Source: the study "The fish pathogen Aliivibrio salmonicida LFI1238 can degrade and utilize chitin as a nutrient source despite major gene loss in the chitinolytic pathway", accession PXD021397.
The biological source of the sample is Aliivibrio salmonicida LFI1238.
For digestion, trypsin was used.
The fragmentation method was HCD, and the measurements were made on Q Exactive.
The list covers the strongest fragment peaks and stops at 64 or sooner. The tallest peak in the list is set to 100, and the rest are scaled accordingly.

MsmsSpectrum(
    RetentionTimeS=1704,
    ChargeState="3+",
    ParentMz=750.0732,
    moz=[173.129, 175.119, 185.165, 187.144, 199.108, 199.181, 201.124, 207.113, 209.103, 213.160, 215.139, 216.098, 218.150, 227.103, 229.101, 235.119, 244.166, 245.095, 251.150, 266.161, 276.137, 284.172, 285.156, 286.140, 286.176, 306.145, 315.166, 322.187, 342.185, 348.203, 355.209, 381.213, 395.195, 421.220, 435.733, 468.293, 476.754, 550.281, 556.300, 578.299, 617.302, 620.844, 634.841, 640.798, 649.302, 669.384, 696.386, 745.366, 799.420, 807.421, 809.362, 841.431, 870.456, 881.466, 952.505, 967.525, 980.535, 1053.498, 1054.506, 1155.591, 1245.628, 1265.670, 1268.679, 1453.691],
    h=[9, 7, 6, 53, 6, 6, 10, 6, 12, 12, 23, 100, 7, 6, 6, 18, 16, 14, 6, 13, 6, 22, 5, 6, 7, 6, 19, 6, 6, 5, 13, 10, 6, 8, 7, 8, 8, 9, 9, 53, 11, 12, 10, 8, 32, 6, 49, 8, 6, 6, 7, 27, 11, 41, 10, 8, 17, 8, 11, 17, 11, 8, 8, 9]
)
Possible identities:
- TNVPHIHAIGDIVGQPMLAHK (very high)
Mods: none
From protein: Dihydrolipoyl dehydrogenase (lpdA, B6ELF5)
Position in protein: 303-323
Precursor neutral mass: 2247.198 Da
Peak assignments: 216.098 (b2) | 578.299 (b11^2+) | 696.386 (y6) | 881.466 (y8) | 284.172 (y2) | 315.166 (b3) | 235.119 (int(PH)) | 1155.591 (b11) | 980.535 (y9) | 266.161 (y2-H2O) | 355.209 (y3) | 213.160 (int(IV)) | 209.103 (int(HA)) | 870.456 (b8) | 634.841 (b12^2+) | 556.300 (int(PHIHA)) | 550.281 (int(PMLAH)) | 967.525 (y18^2+) | 468.293 (y4) | 1268.679 (b12) | 1265.670 (y12) | 435.733 (b8^2+) | 286.140 (int(IGD)) | 251.150 (int(HI)) | 185.165 (int(IV-CO)) | 342.185 (int(PML)) | 229.101 (int(PM)) | 395.195 (b4-NH3) | 322.187 (int(IHA)) | 669.384 (int(PHIHAI)) | 807.421 (y7-NH3) | 799.420 (b7) | 285.156 (int(VGQ)) | 348.203 (int(PHI))